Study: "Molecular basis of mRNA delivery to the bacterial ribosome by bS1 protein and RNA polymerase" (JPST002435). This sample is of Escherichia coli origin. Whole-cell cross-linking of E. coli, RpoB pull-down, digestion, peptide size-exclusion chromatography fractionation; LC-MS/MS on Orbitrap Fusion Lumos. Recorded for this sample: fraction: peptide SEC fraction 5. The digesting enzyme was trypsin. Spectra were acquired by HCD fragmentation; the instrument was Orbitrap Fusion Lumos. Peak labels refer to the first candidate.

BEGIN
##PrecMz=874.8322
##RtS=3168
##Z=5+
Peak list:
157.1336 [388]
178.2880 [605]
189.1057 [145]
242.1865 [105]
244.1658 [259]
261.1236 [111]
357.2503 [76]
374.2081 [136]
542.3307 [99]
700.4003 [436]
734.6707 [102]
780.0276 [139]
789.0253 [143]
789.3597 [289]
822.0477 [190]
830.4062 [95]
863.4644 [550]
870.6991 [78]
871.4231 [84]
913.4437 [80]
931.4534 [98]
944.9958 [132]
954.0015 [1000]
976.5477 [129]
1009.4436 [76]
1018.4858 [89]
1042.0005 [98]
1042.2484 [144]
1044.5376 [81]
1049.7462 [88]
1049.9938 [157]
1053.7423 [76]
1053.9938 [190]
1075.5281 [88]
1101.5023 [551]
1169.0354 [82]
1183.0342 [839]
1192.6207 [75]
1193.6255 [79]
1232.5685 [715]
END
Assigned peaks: 157.1336 a(2) | 244.1658 y(2) | 261.1236 PY internal | 357.2503 y(3) | 374.2081 PYL internal | 542.3307 y(5) | 700.4003 y(7) | 734.6707 b(19)^3+ | 789.0253 b(20)^3+ | 789.3597 b(20)^3+ isotope | 822.0477 b(21)^3+ | 863.4644 y(8) | 871.4231 precursor-17^5+ | 944.9958 y(17)-18^2+ | 954.0015 y(17)^2+ | 976.5477 y(9) | 1101.5023 b(19)^2+ | 1183.0342 b(20)^2+ | 1192.6207 y(11) | 1193.6255 y(11) isotope | 1232.5685 b(21)^2+
Top candidate: ALSQFMLDLHTEQHGYSENYVPYLVNQDTLYGTGQLPK
Probability: 90%
Modifications: none | Chemical formula: C197H293N49O62S | Error: +5.6 ppm | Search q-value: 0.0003 | Species: Escherichia coli | Observed mass: 4369.125 Da | Order taken from the database: A1-N19, P22-Q27, D28-T29, G32-T33, G34-Q35, P37-K38